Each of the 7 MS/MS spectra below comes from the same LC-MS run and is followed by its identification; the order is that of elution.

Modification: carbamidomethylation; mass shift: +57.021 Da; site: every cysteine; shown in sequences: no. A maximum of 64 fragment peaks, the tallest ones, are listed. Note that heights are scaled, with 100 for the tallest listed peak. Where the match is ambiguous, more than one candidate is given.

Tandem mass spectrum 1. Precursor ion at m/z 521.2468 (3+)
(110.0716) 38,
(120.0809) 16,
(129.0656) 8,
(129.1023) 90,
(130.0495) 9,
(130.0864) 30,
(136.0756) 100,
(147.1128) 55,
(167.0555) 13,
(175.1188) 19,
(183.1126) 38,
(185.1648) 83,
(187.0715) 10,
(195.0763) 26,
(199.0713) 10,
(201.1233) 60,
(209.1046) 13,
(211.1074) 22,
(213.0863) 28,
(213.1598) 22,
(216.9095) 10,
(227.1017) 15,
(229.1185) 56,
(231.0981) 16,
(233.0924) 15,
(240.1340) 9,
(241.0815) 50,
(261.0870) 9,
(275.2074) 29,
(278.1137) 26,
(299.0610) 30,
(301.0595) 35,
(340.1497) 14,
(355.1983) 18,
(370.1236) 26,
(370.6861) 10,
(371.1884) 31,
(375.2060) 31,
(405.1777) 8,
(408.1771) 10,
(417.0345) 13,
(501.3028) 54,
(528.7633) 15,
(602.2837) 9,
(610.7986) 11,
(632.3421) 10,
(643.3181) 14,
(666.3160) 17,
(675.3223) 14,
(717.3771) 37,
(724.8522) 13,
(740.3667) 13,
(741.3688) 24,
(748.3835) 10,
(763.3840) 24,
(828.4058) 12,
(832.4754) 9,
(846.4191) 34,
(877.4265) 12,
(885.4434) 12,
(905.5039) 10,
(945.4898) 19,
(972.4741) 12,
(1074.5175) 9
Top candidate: EEEVEVESEPEKK at M+1
Assignment confidence: 99%
Not ruled out: none found
Cleavages seen: 6 of 12; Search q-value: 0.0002
What each peak is: 147.1128 -> y1, 275.2074 -> y2, 501.3028 -> y4, 717.3771 -> y6, 846.4191 -> y7, 945.4898 -> y8, 129.1023 -> y1-H2O, 130.0864 -> y1-NH3, 828.4058 -> y7-H2O, 528.7633 -> y9-H2O++, 241.0815 -> b2-H2O, 370.1236 -> b3-H2O, 231.0981 -> a2, 355.1983 -> int(PEK)

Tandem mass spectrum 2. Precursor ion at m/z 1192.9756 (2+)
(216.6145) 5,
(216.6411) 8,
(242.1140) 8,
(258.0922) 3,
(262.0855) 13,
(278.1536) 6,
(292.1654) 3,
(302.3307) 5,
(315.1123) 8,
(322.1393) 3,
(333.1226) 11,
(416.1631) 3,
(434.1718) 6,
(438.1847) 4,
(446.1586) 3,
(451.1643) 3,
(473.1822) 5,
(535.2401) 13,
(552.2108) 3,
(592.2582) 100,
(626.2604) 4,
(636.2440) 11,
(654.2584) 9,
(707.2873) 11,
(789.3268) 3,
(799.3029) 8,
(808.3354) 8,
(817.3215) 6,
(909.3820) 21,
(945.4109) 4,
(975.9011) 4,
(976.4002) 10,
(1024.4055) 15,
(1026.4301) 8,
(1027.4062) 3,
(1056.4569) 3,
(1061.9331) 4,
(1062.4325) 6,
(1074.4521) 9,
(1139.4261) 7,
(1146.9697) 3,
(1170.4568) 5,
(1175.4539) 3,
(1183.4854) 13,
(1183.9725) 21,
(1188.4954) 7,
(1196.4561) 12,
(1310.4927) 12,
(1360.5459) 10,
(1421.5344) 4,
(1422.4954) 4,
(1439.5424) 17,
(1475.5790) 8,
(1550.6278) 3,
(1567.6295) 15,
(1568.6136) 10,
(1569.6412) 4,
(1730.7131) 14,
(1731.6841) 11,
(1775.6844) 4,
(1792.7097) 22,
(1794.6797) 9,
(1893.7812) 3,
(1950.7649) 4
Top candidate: TCATGYYKENGDDTTDGPCMK at M+1
Assignment confidence: 99%
Not ruled out: none found
Cleavages seen: 18 of 20; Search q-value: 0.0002
What each peak is: 278.1536 -> y2, 438.1847 -> y3, 535.2401 -> y4, 592.2582 -> y5, 707.2873 -> y6, 808.3354 -> y7, 909.3820 -> y8, 1024.4055 -> y9, 1139.4261 -> y10, 1196.4561 -> y11, 1310.4927 -> y12, 1439.5424 -> y13, 1567.6295 -> y14, 1730.7131 -> y15, 1893.7812 -> y16, 1950.7649 -> y17, 975.9011 -> y17++, 1026.4301 -> y18++, 1061.9331 -> y19++, 262.0855 -> b2, 333.1226 -> b3, 434.1718 -> b4, 654.2584 -> b6, 817.3215 -> b7, 945.4109 -> b8, 1074.4521 -> b9, 1188.4954 -> b10, 1360.5459 -> b12, 1475.5790 -> b13, 1792.7097 -> b16, 1421.5344 -> y13-H2O, 1422.4954 -> y13-NH3, 1550.6278 -> y14-NH3, 315.1123 -> b3-H2O, 416.1631 -> b4-H2O, 473.1822 -> b5-H2O, 636.2440 -> b6-H2O, 799.3029 -> b7-H2O, 1056.4569 -> b9-H2O, 1775.6844 -> b16-NH3, 626.2604 -> a6, 789.3268 -> a7, 1183.4854 -> prec-H2O++, 1183.9725 -> prec-NH3++, 258.0922 -> int(PC), 292.1654 -> int(YK), 322.1393 -> int(TGY), 976.4002 -> y17++ isotope, 1062.4325 -> y19++ isotope

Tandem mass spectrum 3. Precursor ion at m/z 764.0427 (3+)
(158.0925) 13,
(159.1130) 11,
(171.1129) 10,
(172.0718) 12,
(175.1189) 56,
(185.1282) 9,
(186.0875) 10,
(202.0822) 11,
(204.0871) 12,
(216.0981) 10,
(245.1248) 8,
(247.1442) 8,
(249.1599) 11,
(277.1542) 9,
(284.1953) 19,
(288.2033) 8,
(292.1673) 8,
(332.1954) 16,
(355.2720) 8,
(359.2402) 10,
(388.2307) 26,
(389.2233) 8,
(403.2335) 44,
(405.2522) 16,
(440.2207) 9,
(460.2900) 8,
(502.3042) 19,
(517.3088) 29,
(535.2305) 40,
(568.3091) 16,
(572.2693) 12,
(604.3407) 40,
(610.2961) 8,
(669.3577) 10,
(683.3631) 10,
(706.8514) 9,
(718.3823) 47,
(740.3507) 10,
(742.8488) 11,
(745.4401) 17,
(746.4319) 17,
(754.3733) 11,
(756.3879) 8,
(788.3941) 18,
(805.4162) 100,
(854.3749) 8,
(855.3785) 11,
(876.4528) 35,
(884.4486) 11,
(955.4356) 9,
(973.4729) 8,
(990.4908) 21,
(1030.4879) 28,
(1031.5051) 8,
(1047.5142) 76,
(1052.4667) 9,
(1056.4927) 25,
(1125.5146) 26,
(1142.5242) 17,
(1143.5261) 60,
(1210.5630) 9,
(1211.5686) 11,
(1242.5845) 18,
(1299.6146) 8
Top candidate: KYLYTSQGDSVGNASNSGTALR at M+1
Assignment confidence: 99%
Not ruled out: none found
Cleavages seen: 19 of 21; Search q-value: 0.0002
What each peak is: 175.1189 -> y1, 288.2033 -> y2, 359.2402 -> y3, 460.2900 -> y4, 517.3088 -> y5, 604.3407 -> y6, 718.3823 -> y7, 805.4162 -> y8, 876.4528 -> y9, 990.4908 -> y10, 1047.5142 -> y11, 292.1673 -> b2, 405.2522 -> b3, 568.3091 -> b4, 669.3577 -> b5, 756.3879 -> b6, 884.4486 -> b7, 1056.4927 -> b9, 1143.5261 -> b10, 572.2693 -> b10++, 1242.5845 -> b11, 1299.6146 -> b12, 742.8488 -> b14++, 158.0925 -> y1-NH3, 788.3941 -> y8-NH3, 973.4729 -> y10-NH3, 1030.4879 -> y11-NH3, 1125.5146 -> b10-H2O, 172.0718 -> int(GN), 185.1282 -> int(AL), 186.0875 -> int(QG), 202.0822 -> int(SN), 216.0981 -> int(SQ), 249.1599 -> int(YL-CO), 277.1542 -> int(YL)

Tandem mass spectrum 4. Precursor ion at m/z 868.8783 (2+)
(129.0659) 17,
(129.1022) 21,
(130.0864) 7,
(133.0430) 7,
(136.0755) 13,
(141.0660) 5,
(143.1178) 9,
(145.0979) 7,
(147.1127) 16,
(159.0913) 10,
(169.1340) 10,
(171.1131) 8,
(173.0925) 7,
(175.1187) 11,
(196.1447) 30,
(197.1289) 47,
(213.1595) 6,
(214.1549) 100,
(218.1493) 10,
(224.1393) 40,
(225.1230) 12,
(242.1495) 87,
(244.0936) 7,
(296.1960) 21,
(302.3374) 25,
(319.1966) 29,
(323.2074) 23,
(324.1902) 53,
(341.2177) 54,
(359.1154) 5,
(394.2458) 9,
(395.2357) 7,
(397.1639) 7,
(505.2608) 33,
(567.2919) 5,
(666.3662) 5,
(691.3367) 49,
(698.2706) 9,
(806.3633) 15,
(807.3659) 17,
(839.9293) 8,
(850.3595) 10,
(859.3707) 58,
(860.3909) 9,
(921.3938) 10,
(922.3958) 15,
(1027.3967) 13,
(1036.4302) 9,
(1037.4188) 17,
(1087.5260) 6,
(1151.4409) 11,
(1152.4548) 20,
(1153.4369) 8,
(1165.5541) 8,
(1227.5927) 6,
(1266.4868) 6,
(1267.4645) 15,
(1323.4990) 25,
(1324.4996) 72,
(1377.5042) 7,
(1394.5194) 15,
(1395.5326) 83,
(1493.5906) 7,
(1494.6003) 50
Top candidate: QLVAGDDDDDWGETAK at M+2
Assignment confidence: 99%
Not ruled out: none found
Cleavages seen: 13 of 15; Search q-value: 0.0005
What each peak is: 147.1127 -> y1, 218.1493 -> y2, 319.1966 -> y3, 505.2608 -> y5, 691.3367 -> y6, 806.3633 -> y7, 921.3938 -> y8, 1036.4302 -> y9, 1151.4409 -> y10, 1266.4868 -> y11, 1323.4990 -> y12, 1394.5194 -> y13, 1493.5906 -> y14, 242.1495 -> b2, 341.2177 -> b3, 129.1022 -> y1-H2O, 130.0864 -> y1-NH3, 1377.5042 -> y13-NH3, 224.1393 -> b2-H2O, 225.1230 -> b2-NH3, 323.2074 -> b3-H2O, 324.1902 -> b3-NH3, 394.2458 -> b4-H2O, 395.2357 -> b4-NH3, 1027.3967 -> b10-NH3, 214.1549 -> a2, 859.3707 -> prec-NH3++, 129.0659 -> int(AG), 143.1178 -> int(VA-CO), 145.0979 -> int(TA-CO), 171.1131 -> int(VA), 173.0925 -> int(TA), 213.1595 -> int(LV), 244.0936 -> int(AGD), 159.0913 -> Imm-W, 807.3659 -> y7 isotope, 922.3958 -> y8 isotope, 1324.4996 -> y12 isotope, 1395.5326 -> y13 isotope, 1494.6003 -> y14 isotope

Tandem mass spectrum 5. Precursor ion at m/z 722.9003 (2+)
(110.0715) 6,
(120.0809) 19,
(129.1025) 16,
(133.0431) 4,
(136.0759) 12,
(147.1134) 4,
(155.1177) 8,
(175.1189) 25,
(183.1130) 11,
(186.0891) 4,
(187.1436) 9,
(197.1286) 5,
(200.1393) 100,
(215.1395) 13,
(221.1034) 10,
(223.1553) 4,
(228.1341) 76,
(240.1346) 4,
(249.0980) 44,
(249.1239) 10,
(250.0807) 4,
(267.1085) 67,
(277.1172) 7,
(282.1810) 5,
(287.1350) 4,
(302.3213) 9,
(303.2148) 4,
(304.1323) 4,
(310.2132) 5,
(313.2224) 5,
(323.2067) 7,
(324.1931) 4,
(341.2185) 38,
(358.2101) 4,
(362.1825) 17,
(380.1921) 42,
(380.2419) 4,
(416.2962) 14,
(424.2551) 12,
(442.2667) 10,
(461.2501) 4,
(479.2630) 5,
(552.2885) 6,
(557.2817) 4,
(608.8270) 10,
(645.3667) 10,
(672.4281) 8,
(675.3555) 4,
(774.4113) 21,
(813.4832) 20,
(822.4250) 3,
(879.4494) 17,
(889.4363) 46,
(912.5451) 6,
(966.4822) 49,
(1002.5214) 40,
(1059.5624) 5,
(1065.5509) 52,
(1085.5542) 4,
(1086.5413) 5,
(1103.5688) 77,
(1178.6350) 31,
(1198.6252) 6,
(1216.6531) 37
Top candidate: NLLTLDENDIKR at M+1
Assignment confidence: 90%
Not ruled out: none found
Cleavages seen: 9 of 11; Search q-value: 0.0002
What each peak is: 175.1189 -> y1, 303.2148 -> y2, 416.2962 -> y3, 645.3667 -> y5, 774.4113 -> y6, 889.4363 -> y7, 1002.5214 -> y8, 1103.5688 -> y9, 552.2885 -> y9++, 1216.6531 -> y10, 608.8270 -> y10++, 228.1341 -> b2, 341.2185 -> b3, 442.2667 -> b4, 1085.5542 -> y9-H2O, 1086.5413 -> y9-NH3, 323.2067 -> b3-H2O, 324.1931 -> b3-NH3, 424.2551 -> b4-H2O, 200.1393 -> a2, 313.2224 -> a3, 187.1436 -> int(LT-CO), 197.1286 -> int(LT-H2O), 215.1395 -> int(LT)

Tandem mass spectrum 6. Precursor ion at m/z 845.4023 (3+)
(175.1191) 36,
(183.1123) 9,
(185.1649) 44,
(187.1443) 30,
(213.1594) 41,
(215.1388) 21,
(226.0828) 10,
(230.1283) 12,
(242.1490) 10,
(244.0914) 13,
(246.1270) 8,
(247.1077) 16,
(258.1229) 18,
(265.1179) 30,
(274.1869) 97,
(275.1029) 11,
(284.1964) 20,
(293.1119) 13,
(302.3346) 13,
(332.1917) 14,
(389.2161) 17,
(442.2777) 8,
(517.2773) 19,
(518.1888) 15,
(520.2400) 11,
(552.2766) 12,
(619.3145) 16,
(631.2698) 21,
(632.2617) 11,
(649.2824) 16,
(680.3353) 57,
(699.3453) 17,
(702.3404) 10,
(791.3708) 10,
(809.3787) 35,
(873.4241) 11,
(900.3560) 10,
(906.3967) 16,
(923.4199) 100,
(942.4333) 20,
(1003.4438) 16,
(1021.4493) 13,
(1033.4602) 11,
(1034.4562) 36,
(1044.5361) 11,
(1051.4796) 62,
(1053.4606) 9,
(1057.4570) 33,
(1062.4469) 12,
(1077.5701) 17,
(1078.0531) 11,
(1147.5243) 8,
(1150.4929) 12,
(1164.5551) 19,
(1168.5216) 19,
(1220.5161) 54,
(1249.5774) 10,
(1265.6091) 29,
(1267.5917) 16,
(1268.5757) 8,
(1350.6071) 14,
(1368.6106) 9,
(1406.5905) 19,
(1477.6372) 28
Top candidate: EYENLKEDFVTLQNEYQDVR at M+2
Assignment confidence: 99%
Not ruled out: none found
Cleavages seen: 14 of 19; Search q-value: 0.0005
What each peak is: 175.1191 -> y1, 274.1869 -> y2, 389.2161 -> y3, 517.2773 -> y4, 680.3353 -> y5, 809.3787 -> y6, 923.4199 -> y7, 1051.4796 -> y8, 1164.5551 -> y9, 1265.6091 -> y10, 293.1119 -> b2, 649.2824 -> b5, 1021.4493 -> b8, 1168.5216 -> b9, 1267.5917 -> b10, 791.3708 -> y6-H2O, 906.3967 -> y7-NH3, 1033.4602 -> y8-H2O, 1034.4562 -> y8-NH3, 1147.5243 -> y9-NH3, 275.1029 -> b2-H2O, 518.1888 -> b4-H2O, 631.2698 -> b5-H2O, 632.2617 -> b5-NH3, 1003.4438 -> b8-H2O, 1150.4929 -> b9-H2O, 1249.5774 -> b10-H2O, 1350.6071 -> b11-H2O, 265.1179 -> a2, 187.1443 -> int(TL-CO), 215.1388 -> int(TL), 226.0828 -> int(EN-H2O), 242.1490 -> int(LQ), 244.0914 -> int(EN), 520.2400 -> int(YENL)

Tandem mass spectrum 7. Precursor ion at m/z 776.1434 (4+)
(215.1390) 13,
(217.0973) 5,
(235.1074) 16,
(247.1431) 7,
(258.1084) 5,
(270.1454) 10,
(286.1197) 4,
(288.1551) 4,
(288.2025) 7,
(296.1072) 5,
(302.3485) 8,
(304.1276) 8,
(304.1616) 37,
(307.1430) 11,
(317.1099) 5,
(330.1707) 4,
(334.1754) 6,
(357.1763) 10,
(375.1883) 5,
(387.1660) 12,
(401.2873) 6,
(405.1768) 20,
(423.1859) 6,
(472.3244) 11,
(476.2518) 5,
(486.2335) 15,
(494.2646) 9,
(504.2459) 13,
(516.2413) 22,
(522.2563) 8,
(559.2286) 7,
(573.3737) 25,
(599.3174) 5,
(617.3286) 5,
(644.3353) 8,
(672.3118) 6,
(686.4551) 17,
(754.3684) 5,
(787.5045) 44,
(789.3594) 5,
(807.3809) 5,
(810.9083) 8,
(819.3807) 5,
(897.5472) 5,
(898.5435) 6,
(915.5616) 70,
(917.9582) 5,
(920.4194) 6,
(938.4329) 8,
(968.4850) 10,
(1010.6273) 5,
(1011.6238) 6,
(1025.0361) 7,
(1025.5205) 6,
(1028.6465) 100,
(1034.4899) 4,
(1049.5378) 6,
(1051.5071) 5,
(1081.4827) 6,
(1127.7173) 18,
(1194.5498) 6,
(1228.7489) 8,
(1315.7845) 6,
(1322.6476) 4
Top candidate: TLNSDYLMILTDVLNACINYKKPDER at M+2
Assignment confidence: 99%
Not ruled out: none found
Cleavages seen: 13 of 25; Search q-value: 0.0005
What each peak is: 304.1616 -> y2, 516.2413 -> y4, 644.3353 -> y5, 1049.5378 -> y8, 1322.6476 -> y10, 754.3684 -> y12++, 810.9083 -> y13++, 917.9582 -> y15++, 968.4850 -> y16++, 1025.0361 -> y17++, 215.1390 -> b2, 807.3809 -> b7, 938.4329 -> b8, 1051.5071 -> b9, 920.4194 -> b8-H2O, 1034.4899 -> b9-NH3, 317.1099 -> int(NSD)

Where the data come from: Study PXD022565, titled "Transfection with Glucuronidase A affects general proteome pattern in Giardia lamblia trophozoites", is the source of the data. Origin (species): Giardia duodenalis assemblage B. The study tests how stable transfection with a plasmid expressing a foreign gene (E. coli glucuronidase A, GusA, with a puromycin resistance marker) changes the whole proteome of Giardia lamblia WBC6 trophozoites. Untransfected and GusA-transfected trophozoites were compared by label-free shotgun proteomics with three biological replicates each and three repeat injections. The sample: strain: WBC6; material: trophozoites; genotype: wild type (untransfected); medium: modified TYI-S-33. Digestion protease: trypsin. Instrument: Q Exactive HF; fragmentation: HCD.